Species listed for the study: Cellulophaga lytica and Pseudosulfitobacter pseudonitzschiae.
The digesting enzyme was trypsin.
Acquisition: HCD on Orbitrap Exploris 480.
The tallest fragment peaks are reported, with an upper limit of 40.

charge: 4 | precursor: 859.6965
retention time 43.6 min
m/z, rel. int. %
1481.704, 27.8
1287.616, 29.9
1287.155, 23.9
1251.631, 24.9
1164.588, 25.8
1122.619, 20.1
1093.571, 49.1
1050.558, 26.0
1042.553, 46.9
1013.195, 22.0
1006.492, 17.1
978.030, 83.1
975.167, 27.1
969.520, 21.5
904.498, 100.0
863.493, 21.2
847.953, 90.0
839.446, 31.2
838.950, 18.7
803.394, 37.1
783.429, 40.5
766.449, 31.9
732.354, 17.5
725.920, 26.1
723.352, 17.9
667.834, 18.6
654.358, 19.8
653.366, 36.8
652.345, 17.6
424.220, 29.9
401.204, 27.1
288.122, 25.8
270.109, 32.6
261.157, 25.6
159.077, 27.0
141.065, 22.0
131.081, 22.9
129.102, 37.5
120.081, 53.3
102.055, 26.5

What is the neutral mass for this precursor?
The expression (m/z − 1.00728) × 4 evaluates to 3434.757 Da.

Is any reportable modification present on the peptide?
No modifications to list.

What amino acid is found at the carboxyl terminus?
Lysine (K).

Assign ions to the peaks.
261.157 (y2 +NK), 131.081 (y2(2+)), 424.220 (y3 +Y), 653.366 (y5 +TK), 766.449 (y6 +L), 1122.619 (y9 +NEL), 725.920 (y12(2+) +SKI), 783.429 (y13(2+) +D), 847.953 (y14(2+) +E), 904.498 (y15(2+) +L), 978.030 (y16(2+) +F), 652.345 (y16(3+)), 1042.553 (y17(2+) +E), 1287.155 (y22(2+)), 159.077 (b2 +GT), 288.122 (b3 +E), 401.204 (b4 +I), 863.493 (b8), 1164.588 (b11 +ADD), 1251.631 (b12 +S), 1481.704 (b14 +TE), 129.102 (y1-H2O), 838.950 (y14-H2O(2+)), 839.446 (y14-NH3(2+)), 969.520 (y16-NH3(2+)), 141.065 (b2-H2O), 270.109 (b3-H2O), 667.834 (b13-H2O(2+)), 732.354 (b14-H2O(2+)), 102.055 (E immonium), 120.081 (F immonium)

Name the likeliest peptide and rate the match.
GTEIILHVADDSTEFLEDSKINELLTKYNK
Certainty: 99%
Other contenders: none in contention

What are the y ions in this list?
y2, y3, y5, y6, y9, y12, y13, y14, y15, y16, y17 and y22.

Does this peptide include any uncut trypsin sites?
Missed after K20 and K27; count 2.

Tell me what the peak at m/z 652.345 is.
For m/z 652.345, the assignment is y16(3+): the last 16 residues (FLEDSKINELLTKYNK), charge 3+.